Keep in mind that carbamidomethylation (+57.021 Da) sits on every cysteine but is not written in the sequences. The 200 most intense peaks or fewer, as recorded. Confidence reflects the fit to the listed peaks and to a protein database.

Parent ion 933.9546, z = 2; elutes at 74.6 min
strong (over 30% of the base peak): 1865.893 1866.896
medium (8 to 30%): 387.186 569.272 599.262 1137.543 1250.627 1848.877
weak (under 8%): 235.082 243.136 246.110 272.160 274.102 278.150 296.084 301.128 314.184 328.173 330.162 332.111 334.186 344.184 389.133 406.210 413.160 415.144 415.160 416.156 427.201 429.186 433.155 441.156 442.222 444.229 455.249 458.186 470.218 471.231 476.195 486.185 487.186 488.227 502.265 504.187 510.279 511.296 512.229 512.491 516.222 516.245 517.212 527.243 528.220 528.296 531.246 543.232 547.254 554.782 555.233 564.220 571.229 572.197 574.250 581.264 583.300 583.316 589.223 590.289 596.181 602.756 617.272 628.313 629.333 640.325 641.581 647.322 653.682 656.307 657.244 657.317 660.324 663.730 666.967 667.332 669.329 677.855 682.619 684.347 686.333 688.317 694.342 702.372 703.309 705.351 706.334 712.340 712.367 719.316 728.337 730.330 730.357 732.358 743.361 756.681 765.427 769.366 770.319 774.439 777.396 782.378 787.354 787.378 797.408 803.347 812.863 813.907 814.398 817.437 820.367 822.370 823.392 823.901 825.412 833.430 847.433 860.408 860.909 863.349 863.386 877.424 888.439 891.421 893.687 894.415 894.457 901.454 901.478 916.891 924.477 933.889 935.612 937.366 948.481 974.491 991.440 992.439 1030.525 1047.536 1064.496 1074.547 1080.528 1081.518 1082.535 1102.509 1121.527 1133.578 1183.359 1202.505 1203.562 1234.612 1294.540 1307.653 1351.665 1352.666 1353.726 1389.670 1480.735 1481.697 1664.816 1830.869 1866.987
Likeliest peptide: SDALETLGFLNHYQMK (confidence 0.99)
Mods: none
Cleavages seen: 13 of 15
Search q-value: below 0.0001
Protein match: Heteroous nuclear ribonucleoprotein L (HNRNPL, A0AAA9T365)
Residues: 589-604
Measured neutral mass: 1865.895 Da
Residues whose order the peaks leave open: S1-D2, F9-L10
Explained peaks: y2 = 278.150, y3 = 406.210, y4 = 569.272, y5 = 706.334, y6 = 820.367, y8 = 1080.528, y9 = 1137.543, y10 = 1250.627, y11 = 1351.665, y12 = 1480.735, y13++ = 797.408, y14 = 1664.816, b3 = 274.102, b4 = 387.186, b5 = 516.222, b6 = 617.272, b7 = 730.357, b8 = 787.378, b10 = 1047.536, b15++ = 860.909, y6-NH3 = 803.347, y11-H2O++ = 667.332, y12-NH3++ = 732.358, y14-H2O++ = 823.901, b6-H2O = 599.262, b7-H2O = 712.340, b8-H2O = 769.366, a3 = 246.110, precursor = 1866.896, int(TLG) = 272.160, int(HYQ) = 429.186, int(NHYQ) = 543.232

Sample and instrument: The material is from Bos taurus. Cleaved with trypsin. Analysis was carried out on timsTOF Pro.